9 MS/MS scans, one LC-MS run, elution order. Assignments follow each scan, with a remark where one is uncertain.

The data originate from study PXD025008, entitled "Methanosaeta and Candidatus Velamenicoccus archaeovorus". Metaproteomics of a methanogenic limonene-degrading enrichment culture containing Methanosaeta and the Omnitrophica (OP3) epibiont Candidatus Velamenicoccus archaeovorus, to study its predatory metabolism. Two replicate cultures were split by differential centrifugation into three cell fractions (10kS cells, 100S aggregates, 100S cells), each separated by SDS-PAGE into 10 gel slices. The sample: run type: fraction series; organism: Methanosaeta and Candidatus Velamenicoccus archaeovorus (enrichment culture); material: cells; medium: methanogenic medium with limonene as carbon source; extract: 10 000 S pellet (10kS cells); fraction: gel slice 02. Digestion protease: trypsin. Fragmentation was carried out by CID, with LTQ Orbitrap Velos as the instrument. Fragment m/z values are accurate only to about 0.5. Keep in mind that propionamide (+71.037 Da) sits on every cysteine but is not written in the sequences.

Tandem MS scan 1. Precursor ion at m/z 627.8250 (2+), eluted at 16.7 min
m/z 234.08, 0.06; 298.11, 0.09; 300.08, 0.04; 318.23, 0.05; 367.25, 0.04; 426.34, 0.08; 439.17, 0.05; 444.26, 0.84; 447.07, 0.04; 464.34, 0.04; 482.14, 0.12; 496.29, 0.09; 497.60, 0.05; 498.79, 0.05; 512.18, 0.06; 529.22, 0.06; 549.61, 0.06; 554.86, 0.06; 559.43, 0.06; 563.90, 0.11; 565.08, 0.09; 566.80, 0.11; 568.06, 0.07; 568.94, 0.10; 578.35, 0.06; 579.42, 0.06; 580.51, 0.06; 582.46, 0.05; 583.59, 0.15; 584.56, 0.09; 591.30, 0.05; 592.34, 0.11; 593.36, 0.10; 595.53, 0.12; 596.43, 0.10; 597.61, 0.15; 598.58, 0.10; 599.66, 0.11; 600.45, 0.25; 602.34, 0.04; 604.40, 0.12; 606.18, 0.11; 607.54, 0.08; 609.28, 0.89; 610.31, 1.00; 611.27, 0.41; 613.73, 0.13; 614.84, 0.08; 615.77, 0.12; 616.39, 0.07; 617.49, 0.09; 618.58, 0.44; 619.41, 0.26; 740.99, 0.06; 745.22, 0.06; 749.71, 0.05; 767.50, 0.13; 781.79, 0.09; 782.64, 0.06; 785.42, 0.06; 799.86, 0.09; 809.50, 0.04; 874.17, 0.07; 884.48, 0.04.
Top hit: unidentified

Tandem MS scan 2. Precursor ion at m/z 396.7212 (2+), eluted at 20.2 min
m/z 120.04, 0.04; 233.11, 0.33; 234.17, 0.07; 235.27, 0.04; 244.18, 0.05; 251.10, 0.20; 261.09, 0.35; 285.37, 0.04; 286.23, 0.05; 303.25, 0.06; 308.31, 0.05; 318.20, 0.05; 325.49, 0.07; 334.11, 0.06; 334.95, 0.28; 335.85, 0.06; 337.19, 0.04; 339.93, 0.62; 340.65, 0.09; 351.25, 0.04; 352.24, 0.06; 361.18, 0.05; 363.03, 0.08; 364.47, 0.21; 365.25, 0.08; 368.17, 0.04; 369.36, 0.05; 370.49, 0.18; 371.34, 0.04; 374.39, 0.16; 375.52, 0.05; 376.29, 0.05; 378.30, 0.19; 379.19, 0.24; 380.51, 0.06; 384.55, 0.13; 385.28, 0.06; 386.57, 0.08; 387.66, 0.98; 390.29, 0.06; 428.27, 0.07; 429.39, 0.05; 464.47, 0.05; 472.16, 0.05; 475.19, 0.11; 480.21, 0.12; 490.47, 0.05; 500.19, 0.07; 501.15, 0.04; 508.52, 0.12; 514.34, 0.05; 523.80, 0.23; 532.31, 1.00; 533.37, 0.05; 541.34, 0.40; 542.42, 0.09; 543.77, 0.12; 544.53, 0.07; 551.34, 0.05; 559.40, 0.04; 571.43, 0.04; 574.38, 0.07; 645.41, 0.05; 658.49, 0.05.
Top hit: FLGTAGAR (80%)
Ion assignments: 233.11 [a2], 261.09 [b2], 303.25 [y3], 318.20 [b3], 374.39 [y4], 375.52 [y4 isotope], 387.66 [p-18(2+)], 472.16 [b5-18], 475.19 [y5], 514.34 [y6-18], 532.31 [y6], 533.37 [y6 isotope], 645.41 [y7]

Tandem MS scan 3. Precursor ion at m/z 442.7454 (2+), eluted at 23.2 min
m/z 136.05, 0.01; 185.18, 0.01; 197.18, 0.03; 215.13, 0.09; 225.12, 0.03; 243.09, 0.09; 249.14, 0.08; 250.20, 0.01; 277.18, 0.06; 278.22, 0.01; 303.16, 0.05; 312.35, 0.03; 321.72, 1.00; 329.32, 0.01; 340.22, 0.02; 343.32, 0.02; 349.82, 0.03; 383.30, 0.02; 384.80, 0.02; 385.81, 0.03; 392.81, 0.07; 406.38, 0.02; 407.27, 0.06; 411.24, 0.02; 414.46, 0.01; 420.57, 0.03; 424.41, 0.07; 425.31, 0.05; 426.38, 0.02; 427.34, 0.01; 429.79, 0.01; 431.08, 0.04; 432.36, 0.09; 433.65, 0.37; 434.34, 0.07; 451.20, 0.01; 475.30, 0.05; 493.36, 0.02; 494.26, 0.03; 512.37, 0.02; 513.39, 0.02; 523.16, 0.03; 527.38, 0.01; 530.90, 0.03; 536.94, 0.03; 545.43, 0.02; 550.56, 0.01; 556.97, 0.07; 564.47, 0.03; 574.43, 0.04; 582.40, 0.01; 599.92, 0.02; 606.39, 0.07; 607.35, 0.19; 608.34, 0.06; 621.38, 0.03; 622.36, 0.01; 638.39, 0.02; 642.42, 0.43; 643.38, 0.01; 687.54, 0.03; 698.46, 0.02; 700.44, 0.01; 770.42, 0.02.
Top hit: EIPIEQR (55%)
Ion assignments: 215.13 [a2], 225.12 [b2-18], 243.09 [b2], 303.16 [y2], 312.35 [a3], 321.72 [y5(2+)], 432.36 [y3], 433.65 [p-18(2+)], 642.42 [y5], 643.38 [y5 isotope]

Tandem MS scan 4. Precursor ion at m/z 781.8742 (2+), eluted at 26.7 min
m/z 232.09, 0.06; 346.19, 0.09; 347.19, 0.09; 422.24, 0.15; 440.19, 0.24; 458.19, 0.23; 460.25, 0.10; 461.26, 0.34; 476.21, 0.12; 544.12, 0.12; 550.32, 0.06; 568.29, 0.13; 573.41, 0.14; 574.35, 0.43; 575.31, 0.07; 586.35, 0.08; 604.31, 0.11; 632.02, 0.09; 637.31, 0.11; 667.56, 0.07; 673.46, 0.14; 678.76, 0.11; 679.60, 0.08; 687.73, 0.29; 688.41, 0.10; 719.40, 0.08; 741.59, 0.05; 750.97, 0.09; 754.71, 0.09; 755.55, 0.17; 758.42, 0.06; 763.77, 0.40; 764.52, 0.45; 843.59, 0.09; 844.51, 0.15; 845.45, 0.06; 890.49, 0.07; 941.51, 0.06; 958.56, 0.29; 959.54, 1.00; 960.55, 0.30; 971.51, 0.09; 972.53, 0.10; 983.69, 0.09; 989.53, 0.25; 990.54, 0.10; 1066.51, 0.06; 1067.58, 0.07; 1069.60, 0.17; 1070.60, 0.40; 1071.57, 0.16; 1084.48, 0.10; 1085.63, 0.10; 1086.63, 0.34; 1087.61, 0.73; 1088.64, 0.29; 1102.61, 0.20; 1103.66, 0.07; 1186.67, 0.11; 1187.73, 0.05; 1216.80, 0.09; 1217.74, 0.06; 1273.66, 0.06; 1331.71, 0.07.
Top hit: no peptide assigned

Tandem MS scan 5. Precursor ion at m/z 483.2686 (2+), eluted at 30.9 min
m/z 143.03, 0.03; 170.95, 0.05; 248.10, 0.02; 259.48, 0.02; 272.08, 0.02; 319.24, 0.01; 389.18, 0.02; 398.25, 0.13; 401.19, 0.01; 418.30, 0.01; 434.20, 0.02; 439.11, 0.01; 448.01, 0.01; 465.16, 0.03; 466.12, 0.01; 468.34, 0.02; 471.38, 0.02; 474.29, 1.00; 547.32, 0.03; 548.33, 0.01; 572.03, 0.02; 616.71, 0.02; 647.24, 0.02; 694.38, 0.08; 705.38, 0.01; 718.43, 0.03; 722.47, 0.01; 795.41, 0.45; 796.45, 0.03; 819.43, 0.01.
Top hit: none found

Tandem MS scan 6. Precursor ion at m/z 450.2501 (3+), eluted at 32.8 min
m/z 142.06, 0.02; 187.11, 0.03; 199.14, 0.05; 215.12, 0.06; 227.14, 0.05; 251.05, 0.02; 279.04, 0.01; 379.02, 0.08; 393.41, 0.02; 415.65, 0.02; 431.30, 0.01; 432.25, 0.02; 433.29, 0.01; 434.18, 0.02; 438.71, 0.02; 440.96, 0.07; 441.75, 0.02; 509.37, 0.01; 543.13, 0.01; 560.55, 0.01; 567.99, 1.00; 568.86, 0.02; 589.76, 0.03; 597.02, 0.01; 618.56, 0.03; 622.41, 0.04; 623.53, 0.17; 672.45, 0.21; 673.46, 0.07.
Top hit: LTPEEYEIVKK (50%)
Ion assignments: 187.11 [a2], 215.12 [b2], 379.02 [y9(3+)], 567.99 [y9(2+)], 618.56 [y10(2+)]

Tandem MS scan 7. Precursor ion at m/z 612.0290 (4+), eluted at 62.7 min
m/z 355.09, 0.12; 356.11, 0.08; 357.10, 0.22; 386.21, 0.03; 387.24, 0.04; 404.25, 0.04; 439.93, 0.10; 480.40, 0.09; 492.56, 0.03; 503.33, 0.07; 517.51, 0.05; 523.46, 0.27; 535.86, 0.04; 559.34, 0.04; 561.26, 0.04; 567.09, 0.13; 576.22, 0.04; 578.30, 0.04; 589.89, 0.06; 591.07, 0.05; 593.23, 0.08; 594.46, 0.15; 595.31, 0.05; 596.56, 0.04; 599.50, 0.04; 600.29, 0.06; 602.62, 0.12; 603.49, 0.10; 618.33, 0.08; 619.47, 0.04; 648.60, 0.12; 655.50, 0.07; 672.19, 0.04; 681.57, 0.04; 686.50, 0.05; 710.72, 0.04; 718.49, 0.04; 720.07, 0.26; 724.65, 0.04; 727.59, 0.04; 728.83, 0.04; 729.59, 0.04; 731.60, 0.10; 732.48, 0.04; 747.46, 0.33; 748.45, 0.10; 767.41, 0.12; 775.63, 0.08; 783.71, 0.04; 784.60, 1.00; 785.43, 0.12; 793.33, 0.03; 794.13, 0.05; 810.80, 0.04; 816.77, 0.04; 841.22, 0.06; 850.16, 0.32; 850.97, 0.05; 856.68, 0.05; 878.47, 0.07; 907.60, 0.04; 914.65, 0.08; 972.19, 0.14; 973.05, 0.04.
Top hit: FDFTHFKDISAEEMEDVQEK (95%)
Monoisotopic mass: 2444.0842 Da; Bond coverage: 6 of 19
Ion assignments: 404.25 [y3], 439.93 [y7(2+)], 480.40 [b12(3+)], 503.33 [y4], 523.46 [b13(3+)], 618.33 [y5], 720.07 [b12(2+)], 747.46 [y6], 748.45 [y6 isotope], 767.41 [b19(3+) or a6], 775.63 [b13-18(2+)], 784.60 [b13(2+)], 850.16 [b14(2+)], 878.47 [y7], 972.19 [b16(2+)]

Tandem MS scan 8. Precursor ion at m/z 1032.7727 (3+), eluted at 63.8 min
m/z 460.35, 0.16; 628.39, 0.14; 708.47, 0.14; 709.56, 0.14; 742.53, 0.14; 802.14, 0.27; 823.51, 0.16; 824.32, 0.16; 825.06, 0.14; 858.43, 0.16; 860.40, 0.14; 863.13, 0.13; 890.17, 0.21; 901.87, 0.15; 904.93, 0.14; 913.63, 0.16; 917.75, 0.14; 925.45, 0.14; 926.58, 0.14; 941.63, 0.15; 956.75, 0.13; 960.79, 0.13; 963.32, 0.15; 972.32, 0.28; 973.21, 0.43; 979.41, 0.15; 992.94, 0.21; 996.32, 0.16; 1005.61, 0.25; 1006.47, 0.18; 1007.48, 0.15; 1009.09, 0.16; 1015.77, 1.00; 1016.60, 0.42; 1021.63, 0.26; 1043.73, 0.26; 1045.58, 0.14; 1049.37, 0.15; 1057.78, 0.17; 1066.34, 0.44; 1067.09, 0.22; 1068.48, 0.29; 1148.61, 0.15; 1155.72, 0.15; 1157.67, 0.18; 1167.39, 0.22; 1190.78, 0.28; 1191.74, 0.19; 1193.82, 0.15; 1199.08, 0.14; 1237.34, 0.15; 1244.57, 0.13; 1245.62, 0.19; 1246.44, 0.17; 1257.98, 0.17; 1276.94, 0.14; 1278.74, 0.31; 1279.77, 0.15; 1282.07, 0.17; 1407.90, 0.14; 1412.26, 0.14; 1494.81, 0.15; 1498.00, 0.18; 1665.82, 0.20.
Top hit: not identified

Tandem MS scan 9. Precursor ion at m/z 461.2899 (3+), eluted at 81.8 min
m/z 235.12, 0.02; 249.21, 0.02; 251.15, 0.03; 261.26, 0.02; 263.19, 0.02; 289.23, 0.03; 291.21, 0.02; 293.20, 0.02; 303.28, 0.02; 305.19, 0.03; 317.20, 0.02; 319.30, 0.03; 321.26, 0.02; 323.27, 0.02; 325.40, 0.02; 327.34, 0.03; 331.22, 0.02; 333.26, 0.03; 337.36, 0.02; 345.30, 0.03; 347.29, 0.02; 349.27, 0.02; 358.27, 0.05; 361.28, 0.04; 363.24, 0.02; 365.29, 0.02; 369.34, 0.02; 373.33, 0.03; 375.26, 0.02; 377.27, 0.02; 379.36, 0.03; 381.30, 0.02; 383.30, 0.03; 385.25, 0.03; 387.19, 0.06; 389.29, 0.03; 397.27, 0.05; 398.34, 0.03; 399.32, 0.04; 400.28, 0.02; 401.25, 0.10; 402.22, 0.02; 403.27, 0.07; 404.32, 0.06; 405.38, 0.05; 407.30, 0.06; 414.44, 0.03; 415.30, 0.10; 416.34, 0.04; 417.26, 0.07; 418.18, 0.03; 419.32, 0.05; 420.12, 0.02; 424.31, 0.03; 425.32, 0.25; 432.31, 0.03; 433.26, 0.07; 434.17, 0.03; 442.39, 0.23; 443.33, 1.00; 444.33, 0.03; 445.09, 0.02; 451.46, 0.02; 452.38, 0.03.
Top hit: unknown